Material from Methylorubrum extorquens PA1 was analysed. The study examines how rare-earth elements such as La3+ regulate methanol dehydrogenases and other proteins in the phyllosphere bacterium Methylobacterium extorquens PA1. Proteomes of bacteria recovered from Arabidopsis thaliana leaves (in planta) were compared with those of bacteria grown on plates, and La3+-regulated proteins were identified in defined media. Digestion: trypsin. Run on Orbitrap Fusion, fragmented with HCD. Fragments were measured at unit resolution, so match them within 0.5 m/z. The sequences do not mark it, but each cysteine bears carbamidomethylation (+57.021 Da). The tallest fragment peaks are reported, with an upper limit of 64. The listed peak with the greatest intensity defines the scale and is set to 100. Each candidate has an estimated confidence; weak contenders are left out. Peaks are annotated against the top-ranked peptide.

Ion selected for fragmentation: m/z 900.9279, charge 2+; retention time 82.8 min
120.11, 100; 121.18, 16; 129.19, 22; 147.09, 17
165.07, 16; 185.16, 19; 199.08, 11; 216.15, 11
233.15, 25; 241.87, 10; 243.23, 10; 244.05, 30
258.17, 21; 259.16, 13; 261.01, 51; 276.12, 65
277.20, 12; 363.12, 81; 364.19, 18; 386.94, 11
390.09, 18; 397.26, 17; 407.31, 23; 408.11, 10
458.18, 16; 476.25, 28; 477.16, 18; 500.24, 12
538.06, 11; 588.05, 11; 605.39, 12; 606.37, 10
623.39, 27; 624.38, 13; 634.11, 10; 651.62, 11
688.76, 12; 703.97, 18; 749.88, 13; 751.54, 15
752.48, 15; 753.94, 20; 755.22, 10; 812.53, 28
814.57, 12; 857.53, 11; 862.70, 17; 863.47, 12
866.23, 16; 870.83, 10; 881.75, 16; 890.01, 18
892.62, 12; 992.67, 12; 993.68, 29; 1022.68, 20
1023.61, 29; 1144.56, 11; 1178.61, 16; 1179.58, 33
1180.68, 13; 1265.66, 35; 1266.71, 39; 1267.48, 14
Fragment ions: [(147.09, "y1"), (276.12, "y2"), (363.12, "y3"), (476.25, "y4"), (623.39, "y5"), (992.67, "y8"), (1178.61, "y10"), (1265.66, "y11"), (261.01, "b2"), (408.11, "b3"), (258.17, "y2-18"), (390.09, "b3-18"), (233.15, "a2"), (120.11, "immonium F"), (364.19, "y3 13C"), (624.38, "y5 13C")]
First choice: EMFQSGELQQFLSEK
ID confidence: 99%
Modified residues: none
Formula: C79H121N19O27S
Calculated monoisotopic mass: 1799.8400 Da
Mass error: +0.7 ppm
Explained intensity: 41%
Bond coverage: 10 of 14
Taxon: Methylorubrum extorquens
Observed mass: 1799.841 Da
Stretches of unproven order: E1-M2, G6-E7, L8-Q10